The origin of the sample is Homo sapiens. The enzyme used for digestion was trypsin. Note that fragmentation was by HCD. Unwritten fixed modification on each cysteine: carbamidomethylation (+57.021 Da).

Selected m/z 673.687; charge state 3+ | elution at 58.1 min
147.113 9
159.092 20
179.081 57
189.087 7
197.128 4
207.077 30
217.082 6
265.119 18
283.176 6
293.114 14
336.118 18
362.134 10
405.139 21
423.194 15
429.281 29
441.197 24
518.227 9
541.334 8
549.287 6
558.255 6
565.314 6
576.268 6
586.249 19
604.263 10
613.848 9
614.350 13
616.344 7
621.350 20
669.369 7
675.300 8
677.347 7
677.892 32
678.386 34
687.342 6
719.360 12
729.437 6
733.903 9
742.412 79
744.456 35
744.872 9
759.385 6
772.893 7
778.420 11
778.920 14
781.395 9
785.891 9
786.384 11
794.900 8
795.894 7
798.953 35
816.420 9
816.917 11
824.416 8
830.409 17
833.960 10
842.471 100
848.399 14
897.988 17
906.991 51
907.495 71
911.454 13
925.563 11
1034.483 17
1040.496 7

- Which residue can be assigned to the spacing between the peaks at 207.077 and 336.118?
  They sit 129.041 apart, and that matches glutamate (E) (residue mass 129.043).

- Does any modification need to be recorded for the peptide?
  Yes, this peptide has carbamylation on the N-terminus.

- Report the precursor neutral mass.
  Computed: 2018.039 Da. Method: (m/z − 1.00728) × 3.

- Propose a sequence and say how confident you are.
  [+43.0058]-YESLELCRPVLQQGRK
Confidence in the match: 99%
Competing matches: none

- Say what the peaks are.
  842.47 (y14^2) | 742.41 (y12^2) | 907.50 (y15^2 isotope) | 179.08 (a1) | 906.99 (y15^2) | 798.95 (y13^2) | 677.89 (y11^2) | 207.08 (b1) | 405.14 (b3-H2O) | 621.35 (y10^2) | 336.12 (b2) | 897.99 (y15-H2O^2) | 830.41 (b13^2) | 925.56 (y8) | 833.96 (y14-NH3^2) | 518.23 (b4-H2O) | 733.90 (y12-NH3^2) | 147.11 (y1) | 541.33 (y9^2) | 189.09 (internal-ES-CO) | 217.08 (internal-ES) | 729.44 (y6) | 197.13 (internal-PV)

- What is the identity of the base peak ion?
  The ion observed at m/z 842.471 is y14^2. It represents the last 14 residues (SLELCRPVLQQGRK), charge 2+.

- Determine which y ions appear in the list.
  y1, y6, y8, y9, y10, y11, y12, y13, y14 and y15.